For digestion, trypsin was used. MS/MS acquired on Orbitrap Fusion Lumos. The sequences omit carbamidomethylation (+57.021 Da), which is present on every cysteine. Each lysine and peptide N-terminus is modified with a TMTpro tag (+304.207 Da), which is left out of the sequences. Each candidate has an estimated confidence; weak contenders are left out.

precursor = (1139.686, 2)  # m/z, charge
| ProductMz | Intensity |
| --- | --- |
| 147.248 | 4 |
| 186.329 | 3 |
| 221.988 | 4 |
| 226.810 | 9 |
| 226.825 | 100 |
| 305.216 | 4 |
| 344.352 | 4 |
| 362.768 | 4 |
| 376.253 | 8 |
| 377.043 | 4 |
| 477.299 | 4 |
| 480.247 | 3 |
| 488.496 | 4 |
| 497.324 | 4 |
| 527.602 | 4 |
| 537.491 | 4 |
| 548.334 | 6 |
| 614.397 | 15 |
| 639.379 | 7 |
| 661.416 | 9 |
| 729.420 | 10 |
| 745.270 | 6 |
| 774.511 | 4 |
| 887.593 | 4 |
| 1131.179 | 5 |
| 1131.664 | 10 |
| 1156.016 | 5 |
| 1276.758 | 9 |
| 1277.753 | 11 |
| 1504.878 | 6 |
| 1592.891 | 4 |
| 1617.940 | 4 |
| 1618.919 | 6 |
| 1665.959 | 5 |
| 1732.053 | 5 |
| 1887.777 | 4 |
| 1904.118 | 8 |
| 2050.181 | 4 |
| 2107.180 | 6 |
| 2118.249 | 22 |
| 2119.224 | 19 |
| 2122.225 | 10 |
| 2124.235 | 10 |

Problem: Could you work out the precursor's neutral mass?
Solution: Subtract 1.00728 from the m/z and multiply the result by 2: 2277.357 Da.

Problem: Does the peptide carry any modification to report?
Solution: No, there is none to report.

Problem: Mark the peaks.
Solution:
m/z 614.397: y5
m/z 729.420: y6 +D
m/z 1276.758: y8 +KD
m/z 1504.878: y10 +LD
m/z 1617.940: y11 +I
m/z 376.253: b1 +A
m/z 477.299: b2 +T
m/z 548.334: b3 +A
m/z 661.416: b4 +L
m/z 774.511: b5 +I
m/z 887.593: b6 +L
m/z 1131.179: parent-NH3^2+
m/z 305.216: intact tag
m/z 1277.753: y8 isotope

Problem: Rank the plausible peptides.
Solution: ATALILDKDDVVQLR, confident, 99%

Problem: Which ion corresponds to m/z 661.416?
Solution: Ion: b4. m/z: 661.416. Corresponds to the first 4 residues (ATAL), charge 1+.